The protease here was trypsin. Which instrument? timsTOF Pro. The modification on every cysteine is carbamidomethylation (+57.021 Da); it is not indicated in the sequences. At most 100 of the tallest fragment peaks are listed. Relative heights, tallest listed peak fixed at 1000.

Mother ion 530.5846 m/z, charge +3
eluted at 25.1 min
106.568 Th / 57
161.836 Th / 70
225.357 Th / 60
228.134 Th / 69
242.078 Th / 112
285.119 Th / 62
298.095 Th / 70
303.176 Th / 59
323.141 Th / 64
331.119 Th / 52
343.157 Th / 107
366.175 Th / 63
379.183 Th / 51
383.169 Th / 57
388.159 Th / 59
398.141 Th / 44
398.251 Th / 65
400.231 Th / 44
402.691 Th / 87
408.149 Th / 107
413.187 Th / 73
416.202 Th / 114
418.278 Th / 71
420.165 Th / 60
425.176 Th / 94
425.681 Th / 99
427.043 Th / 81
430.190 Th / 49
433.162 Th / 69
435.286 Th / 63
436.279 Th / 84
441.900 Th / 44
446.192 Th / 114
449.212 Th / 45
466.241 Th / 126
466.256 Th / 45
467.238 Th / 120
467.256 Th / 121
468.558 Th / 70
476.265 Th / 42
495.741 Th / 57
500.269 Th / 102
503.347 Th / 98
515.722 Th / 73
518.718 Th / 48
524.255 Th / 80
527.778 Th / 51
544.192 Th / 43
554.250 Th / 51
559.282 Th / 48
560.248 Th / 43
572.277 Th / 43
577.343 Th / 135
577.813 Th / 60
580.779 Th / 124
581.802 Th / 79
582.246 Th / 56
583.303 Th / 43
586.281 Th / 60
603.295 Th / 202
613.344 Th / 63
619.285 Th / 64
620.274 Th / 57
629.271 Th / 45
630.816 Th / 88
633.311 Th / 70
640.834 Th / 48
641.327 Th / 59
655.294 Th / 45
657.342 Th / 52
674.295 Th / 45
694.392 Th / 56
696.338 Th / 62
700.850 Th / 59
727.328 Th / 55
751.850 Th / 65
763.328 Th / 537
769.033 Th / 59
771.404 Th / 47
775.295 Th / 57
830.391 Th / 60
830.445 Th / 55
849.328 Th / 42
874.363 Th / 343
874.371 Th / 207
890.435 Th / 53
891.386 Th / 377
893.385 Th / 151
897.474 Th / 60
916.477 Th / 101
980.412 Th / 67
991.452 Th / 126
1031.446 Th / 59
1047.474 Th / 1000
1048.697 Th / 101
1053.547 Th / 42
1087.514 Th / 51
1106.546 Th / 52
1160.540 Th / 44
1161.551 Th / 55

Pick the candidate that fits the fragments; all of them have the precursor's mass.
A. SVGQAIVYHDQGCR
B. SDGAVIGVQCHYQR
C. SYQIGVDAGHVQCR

Best fit: B
Matched fragment ions of the b and y series: 1 for A, 12 for B and 1 for C.

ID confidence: high, 99%
Annotation: 228.134 internal GAV; 242.078 b3-H2O; 303.176 y2; 331.119 b4; 343.157 internal DGAV; 430.190 b5; 446.192 y6++; 449.212 y3-NH3; 466.241 y3; 495.741 y7++; 515.722 y8-NH3++; 554.250 b11-NH3++; 572.277 y9-NH3++; 580.779 y9++; 586.281 y4-NH3; 603.295 y4; 751.850 y13++; 763.328 y5; 874.363 y6-NH3; 891.386 y6; 1047.474 y8; 1160.540 y9; 1161.551 y9 iso1